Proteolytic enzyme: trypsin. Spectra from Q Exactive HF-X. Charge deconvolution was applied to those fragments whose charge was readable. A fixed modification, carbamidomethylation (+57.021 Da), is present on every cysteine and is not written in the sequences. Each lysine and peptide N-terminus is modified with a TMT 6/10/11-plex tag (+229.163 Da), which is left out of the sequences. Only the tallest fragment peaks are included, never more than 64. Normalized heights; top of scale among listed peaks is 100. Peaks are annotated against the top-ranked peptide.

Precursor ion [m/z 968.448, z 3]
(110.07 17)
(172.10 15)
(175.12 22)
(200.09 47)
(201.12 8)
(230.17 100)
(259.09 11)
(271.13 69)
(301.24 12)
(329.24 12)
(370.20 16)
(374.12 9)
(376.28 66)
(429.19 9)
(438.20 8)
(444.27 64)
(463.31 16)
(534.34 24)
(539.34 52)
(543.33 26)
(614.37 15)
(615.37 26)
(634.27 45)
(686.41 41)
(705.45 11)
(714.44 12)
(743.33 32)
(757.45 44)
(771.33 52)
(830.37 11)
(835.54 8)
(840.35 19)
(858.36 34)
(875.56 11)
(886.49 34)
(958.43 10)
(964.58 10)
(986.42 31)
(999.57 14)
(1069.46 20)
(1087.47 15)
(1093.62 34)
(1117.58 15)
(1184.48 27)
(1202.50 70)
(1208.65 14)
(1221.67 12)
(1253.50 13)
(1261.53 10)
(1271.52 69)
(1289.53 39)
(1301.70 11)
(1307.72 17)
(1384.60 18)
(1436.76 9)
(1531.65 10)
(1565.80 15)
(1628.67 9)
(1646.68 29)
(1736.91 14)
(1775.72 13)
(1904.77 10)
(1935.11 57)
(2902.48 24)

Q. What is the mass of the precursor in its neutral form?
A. By the relation M = (m/z − 1.00728) × 3, M is 2902.322 Da.

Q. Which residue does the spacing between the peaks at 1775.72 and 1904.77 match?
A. The difference is 129.05, which corresponds to glutamate (E), residue mass 129.04.

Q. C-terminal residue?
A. K, lysine.

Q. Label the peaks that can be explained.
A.
mz,ion
230.17,whole tag
1202.50,b8
1271.52,b9-H2O
376.28,y1
771.33,b4
539.34,y2
634.27,b3
757.45,y4
686.41,y3
1289.53,b9
886.49,y5
858.36,b5
743.33,a4
986.42,b6
1646.68,b12
1184.48,b8-H2O
1069.46,b7-H2O
840.35,b5-H2O
1384.60,b10-H2O
110.07,immonium H
1087.47,b7
999.57,y6
1775.72,b13
259.09,int(EE)
830.37,a5
1904.77,b14
1531.65,b11
1261.53,a9
958.43,a6
374.12,int(EDE)
1628.67,b12-H2O
201.12,int(SL)

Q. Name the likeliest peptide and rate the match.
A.
#1 ECDHSQTDSLEDEEIEAFYK [confident]

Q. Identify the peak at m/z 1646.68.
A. The peak at m/z 1646.68 belongs to b12, i.e. the first 12 residues (ECDHSQTDSLED), charge 1+.

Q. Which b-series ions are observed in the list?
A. b3, b4, b5, b6, b7, b8, b9, b11, b12, b13 and b14.

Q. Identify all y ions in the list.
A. y1, y2, y3, y4, y5 and y6.

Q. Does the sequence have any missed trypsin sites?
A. None present.